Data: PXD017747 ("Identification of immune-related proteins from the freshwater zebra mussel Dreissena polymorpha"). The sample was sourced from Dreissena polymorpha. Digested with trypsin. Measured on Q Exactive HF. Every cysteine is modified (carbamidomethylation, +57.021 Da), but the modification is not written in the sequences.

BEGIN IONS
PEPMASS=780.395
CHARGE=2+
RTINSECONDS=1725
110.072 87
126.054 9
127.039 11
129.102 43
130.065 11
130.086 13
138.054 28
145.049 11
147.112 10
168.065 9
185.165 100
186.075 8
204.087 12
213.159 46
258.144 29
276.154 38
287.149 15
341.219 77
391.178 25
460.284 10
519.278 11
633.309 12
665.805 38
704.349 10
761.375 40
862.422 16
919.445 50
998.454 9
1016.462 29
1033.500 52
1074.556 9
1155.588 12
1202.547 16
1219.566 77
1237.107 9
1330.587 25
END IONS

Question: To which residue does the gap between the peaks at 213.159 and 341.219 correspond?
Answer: Observed 128.060, residue mass 128.059, matched to glutamine (Q).

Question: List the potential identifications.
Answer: LVQWNGTGANKDEK - 99%

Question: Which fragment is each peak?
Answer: [(147.112, "y1"), (276.154, "y2"), (391.178, "y3"), (519.278, "y4"), (704.349, "y6"), (761.375, "y7"), (862.422, "y8"), (919.445, "y9"), (1219.566, "y11"), (213.159, "b2"), (341.219, "b3"), (129.102, "y1-18"), (130.086, "y1-17"), (258.144, "y2-18"), (1016.462, "y10-17"), (1202.547, "y11-17"), (1330.587, "y12-17"), (665.805, "y12-17(2+)"), (185.165, "a2")]

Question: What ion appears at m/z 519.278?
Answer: That's y4 at m/z 519.278, in other words the last 4 residues (KDEK), charge 1+.

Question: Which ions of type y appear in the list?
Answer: y1, y2, y3, y4, y6, y7, y8, y9 and y11.

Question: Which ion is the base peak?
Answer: m/z 185.165: a2, the first 2 residues (LV), charge 1+, minus CO.